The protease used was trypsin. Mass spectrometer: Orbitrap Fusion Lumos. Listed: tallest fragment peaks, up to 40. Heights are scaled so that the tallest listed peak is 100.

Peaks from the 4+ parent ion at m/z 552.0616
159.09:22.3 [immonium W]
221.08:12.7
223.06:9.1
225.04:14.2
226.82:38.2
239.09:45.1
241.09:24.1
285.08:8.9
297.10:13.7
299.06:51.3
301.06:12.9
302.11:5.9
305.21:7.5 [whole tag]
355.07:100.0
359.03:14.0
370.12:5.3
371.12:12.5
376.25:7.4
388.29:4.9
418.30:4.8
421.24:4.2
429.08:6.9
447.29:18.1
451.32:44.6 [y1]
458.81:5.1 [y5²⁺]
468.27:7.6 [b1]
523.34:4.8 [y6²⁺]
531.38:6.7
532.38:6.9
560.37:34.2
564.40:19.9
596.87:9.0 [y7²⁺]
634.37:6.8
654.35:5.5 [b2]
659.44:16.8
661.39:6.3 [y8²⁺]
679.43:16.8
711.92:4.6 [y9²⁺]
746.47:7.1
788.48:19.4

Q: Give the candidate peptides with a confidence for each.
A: [TMTpro]-YWETEFEVLRPK[TMTpro] (secure)